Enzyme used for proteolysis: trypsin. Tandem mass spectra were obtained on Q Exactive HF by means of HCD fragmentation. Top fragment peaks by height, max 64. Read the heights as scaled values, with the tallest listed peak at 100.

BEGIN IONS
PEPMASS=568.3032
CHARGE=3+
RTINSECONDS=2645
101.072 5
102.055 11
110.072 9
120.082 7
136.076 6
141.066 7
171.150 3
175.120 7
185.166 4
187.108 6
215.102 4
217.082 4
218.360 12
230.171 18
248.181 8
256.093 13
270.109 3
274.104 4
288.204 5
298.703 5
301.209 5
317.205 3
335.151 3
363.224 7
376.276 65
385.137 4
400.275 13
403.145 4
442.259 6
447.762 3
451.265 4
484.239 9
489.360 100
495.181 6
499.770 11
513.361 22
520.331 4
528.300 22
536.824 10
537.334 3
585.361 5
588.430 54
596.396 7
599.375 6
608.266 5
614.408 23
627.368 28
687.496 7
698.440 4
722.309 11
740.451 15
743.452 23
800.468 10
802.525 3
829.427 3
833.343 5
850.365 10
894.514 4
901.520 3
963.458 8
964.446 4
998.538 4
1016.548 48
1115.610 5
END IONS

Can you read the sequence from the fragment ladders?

Precursor: m/z 568.3032; charge: 3+; neutral mass: 1701.888 Da.

From a start of water plus a proton (19.018), the y ions read from the C-terminal end:
y1 175.120: +156.102 = R
y2 335.151: +160.031 = C(+57.02)
y3 495.181: +160.030 = C(+57.02)
y4 608.266: +113.085 = L/I
y5 722.309: +114.043 = N
y6 850.365: +128.056 = Q
y7 963.458: +113.093 = L/I
From the last y ion to the intact peptide (MH+): 739.44 = unidentified residues

b series, reading in from the N-terminus, initial value a proton (1.007):
b1 317.205: +316.198 = S with the terminal +229.16
b3 528.300: +211.095 = maybe N + P; order not shown
b4 627.368: +99.068 = V
b5 740.451: +113.083 = L/I

That gives [TMT6plex]-S(211.095 Da)VLLQNLC[Carbamidomethyl]C[Carbamidomethyl]R; these steps do not settle the rest. L is written for L/I.

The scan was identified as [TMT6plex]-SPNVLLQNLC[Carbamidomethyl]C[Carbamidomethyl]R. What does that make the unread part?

211.095: PN, 211.096 by calculation
Peptide mass: 1701.886 Da (calculated).

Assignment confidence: 99%
Annotation: y1 175.12, y2 335.15, y3 495.18, y4 608.27, y5 722.31, y6 850.37, y7 963.46, b1 317.21, b3 528.30, b4 627.37, b5 740.45, y6-17 833.34, a4 599.38, Imm-Q 101.07, whole tag 230.17